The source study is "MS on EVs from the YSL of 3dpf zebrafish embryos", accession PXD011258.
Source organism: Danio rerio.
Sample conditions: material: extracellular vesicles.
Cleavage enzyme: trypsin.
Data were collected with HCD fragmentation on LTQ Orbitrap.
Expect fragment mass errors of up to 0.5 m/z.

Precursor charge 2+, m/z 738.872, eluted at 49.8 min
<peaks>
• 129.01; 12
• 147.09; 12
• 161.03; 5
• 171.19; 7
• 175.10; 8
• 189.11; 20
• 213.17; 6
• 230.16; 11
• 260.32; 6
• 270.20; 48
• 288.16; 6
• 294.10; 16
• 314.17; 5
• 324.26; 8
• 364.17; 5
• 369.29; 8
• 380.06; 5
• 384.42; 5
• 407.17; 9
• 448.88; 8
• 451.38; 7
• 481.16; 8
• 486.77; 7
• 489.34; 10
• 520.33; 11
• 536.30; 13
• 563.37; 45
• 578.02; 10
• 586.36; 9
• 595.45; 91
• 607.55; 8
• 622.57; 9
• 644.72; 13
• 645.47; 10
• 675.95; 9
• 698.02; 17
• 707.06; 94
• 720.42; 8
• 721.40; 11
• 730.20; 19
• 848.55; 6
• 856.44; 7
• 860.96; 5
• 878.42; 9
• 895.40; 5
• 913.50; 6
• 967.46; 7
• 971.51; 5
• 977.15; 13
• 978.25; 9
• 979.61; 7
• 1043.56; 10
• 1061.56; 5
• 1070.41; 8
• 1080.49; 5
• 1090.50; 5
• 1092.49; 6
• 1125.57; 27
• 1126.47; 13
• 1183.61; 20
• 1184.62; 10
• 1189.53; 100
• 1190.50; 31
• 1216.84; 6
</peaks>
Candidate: TSVPDEGREVLM[+15.9949]K, confident
Modified residues: oxidation on M12
Calculated mass: 1475.7290 Da
Intensity explained: 47%
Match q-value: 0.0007
From protein: Apolipoprotein Bb, tandem duplicate 1 isoform X1 (apobb.1, A0A8M2B7H0)
Taxon: Danio rerio
Precursor neutral mass: 1475.729 Da
Specificity: one end was not made by the enzyme
Order taken from the database: T1-S2, G7-E9
Identified fragments:
<peaks>
• 129.01; 12 (y1-H2O+)
• 147.09; 12 (y1+)
• 161.03; 5 (a2+)
• 171.19; 7 (b2-H2O+)
• 175.10; 8 (unassigned)
• 189.11; 20 (b2+)
• 213.17; 6 (unassigned)
• 230.16; 11 (unassigned)
• 260.32; 6 (unassigned)
• 270.20; 48 (b3-H2O+)
• 288.16; 6 (b3+)
• 294.10; 16 (y2+)
• 314.17; 5 (unassigned)
• 324.26; 8 (unassigned)
• 364.17; 5 (unassigned)
• 369.29; 8 (unassigned)
• 380.06; 5 (unassigned)
• 384.42; 5 (unassigned)
• 407.17; 9 (y3+)
• 448.88; 8 (unassigned)
• 451.38; 7 (unassigned)
• 481.16; 8 (unassigned)
• 486.77; 7 (unassigned)
• 489.34; 10 (y8++)
• 520.33; 11 (unassigned)
• 536.30; 13 (unassigned)
• 563.37; 45 (unassigned)
• 578.02; 10 (unassigned)
• 586.36; 9 (y10-H2O++)
• 595.45; 91 (y10++)
• 607.55; 8 (unassigned)
• 622.57; 9 (unassigned)
• 644.72; 13 (y11++)
• 645.47; 10 (unassigned)
• 675.95; 9 (unassigned)
• 698.02; 17 (unassigned)
• 707.06; 94 (unassigned)
• 720.42; 8 (unassigned)
• 721.40; 11 (unassigned)
• 730.20; 19 (unassigned)
• 848.55; 6 (y7+)
• 856.44; 7 (unassigned)
• 860.96; 5 (unassigned)
• 878.42; 9 (unassigned)
• 895.40; 5 (unassigned)
• 913.50; 6 (unassigned)
• 967.46; 7 (unassigned)
• 971.51; 5 (b9+)
• 977.15; 13 (unassigned)
• 978.25; 9 (unassigned)
• 979.61; 7 (unassigned)
• 1043.56; 10 (unassigned)
• 1061.56; 5 (unassigned)
• 1070.41; 8 (b10+)
• 1080.49; 5 (unassigned)
• 1090.50; 5 (unassigned)
• 1092.49; 6 (y9+)
• 1125.57; 27 (unassigned)
• 1126.47; 13 (unassigned)
• 1183.61; 20 (b11+)
• 1184.62; 10 (b11+ isotope)
• 1189.53; 100 (y10+)
• 1190.50; 31 (y10+ isotope)
• 1216.84; 6 (unassigned)
</peaks>